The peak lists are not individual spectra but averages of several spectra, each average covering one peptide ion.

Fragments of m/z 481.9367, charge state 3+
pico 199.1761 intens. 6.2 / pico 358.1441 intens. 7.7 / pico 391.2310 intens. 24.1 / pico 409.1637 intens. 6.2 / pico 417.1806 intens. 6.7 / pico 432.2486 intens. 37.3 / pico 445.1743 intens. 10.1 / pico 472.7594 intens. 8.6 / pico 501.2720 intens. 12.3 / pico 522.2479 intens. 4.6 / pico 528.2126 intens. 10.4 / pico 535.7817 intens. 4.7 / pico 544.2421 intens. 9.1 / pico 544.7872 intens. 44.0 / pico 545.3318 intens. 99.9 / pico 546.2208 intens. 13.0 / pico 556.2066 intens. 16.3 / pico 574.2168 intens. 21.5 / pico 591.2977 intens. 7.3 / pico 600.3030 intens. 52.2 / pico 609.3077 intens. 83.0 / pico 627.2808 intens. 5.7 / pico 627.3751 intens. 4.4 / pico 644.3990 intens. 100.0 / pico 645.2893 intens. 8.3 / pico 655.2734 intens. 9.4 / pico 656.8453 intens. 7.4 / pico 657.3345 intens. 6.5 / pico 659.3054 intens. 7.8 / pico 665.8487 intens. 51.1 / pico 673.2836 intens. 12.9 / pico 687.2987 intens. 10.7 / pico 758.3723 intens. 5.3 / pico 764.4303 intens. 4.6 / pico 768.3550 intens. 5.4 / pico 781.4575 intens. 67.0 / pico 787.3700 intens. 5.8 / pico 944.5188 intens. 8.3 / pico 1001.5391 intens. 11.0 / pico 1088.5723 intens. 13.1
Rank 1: LLESGYHVLGTVR (almost certain)
Molecular formula: C65H106N18O19; Calculated mass: 1442.7882 Da; Matched intensity: 80%; Backbone bonds with an ion: 9 of 12; Stretches of unproven order: G10-R13
Annotation: 199.1761 is a2, 358.1441 is internal GYH, 391.2310 is y7^2, 432.2486 is y4, 445.1743 is internal SGYH, 472.7594 is y8^2, 501.2720 is y9^2, 535.7817 is y10-18^2, 544.7872 is y10^2, 545.3318 is y5, 600.3030 is y11-18^2, 609.3077 is y11^2, 627.3751 is y6-17, 644.3990 is y6, 656.8453 is y12-18^2, 657.3345 is y12-17^2, 665.8487 is y12^2, 764.4303 is y7-17, 781.4575 is y7, 944.5188 is y8, 1001.5391 is y9, 1088.5723 is y10

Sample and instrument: Origin (species): Zea mays. Note that fragmentation was by CID.